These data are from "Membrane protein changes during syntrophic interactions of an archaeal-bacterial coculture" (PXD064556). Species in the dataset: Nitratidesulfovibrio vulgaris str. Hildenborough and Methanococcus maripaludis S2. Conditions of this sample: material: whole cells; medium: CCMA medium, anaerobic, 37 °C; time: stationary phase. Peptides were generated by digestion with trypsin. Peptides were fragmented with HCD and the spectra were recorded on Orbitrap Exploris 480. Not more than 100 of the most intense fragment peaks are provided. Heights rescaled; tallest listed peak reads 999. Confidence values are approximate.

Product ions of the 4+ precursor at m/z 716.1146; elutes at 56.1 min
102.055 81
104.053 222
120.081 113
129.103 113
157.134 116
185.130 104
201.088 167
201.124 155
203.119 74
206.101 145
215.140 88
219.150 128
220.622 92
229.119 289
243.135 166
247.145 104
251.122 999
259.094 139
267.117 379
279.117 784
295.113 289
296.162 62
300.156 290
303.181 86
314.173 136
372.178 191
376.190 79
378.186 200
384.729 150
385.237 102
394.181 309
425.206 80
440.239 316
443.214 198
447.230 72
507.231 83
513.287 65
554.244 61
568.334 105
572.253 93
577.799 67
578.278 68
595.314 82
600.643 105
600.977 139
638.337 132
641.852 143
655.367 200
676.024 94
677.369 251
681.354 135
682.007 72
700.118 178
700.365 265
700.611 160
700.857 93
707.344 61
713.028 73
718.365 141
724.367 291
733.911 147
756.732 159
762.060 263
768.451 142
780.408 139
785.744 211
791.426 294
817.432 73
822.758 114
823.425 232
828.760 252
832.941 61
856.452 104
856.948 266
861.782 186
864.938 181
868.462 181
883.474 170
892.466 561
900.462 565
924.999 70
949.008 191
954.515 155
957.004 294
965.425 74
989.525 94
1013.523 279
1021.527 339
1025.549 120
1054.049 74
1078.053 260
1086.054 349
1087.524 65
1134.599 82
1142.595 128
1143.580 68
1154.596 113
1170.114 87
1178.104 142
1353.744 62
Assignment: MFVEALEEIAM[Oxidation]DIAKEAADLSKHAGR
ID confidence: about even, 60%
Alternatives: M[Oxidation]FVEALEEIAMDIAKEAADLSKHAGR, less likely, 35%
Localization is not certain.
Taxon: Methanococcus maripaludis | Neutral mass: 2860.429 Da
Labelled peaks for the leading candidate: 251.122 -> a2, 279.117 -> b2, 900.462 -> y17(2+), 1086.054 -> y20(2+), 1021.527 -> y19(2+), 440.239 -> y4, 957.004 -> y18(2+), 791.426 -> y15(2+), 724.367 -> y20(3+), 300.156 -> internal-VEA, 229.119 -> internal-VE, 700.365 -> precursor-CH4SO(4+) iso1, 762.060 -> y21(3+), 828.760 -> y23(3+), 677.369 -> y13(2+), 104.053 -> imm(M), 785.744 -> y22(3+), 655.367 -> y6, 378.186 -> b3, 443.214 -> internal-EALE, 372.178 -> internal-LEE, 861.782 -> y24(3+), 868.462 -> y17-CH4SO(2+), 864.938 -> y16(2+), 700.118 -> precursor-CH4SO(4+), 883.474 -> y8, 201.088 -> internal-EA, 243.135 -> internal-LE, 700.611 -> precursor-CH4SO(4+) iso2, 201.124 -> internal-LS, 954.515 -> y9, 384.729 -> y7(2+), 733.911 -> y14(2+), 641.852 -> y12(2+), 1178.104 -> y22(2+), 768.451 -> y7, 259.094 -> internal-EE, 600.977 -> y17(3+) iso1, 314.173 -> internal-EAL, 681.354 -> y19(3+), 638.337 -> y18(3+), 1142.595 -> y21(2+), 219.150 -> internal-FV-CO, 1025.549 -> y10, 157.134 -> internal-AL-CO, 1154.596 -> y11, 120.081 -> imm(F), 600.643 -> y17(3+), 568.334 -> y5, 185.130 -> internal-AL, 247.145 -> internal-FV, 989.525 -> y19-CH4SO(2+), 700.857 -> precursor-CH4SO(4+) iso3, 220.622 -> y4(2+), 215.140 -> internal-LE-CO, 303.181 -> y3, 507.231 -> b4, 102.055 -> imm(E), 376.190 -> internal-FVE, 1054.049 -> y20-CH4SO(2+), 924.999 -> y18-CH4SO(2+), 577.799 -> y11(2+), 513.287 -> y10(2+), 1353.744 -> y13, 296.162 -> internal-EAL-H2O, 832.941 -> y16-CH4SO(2+)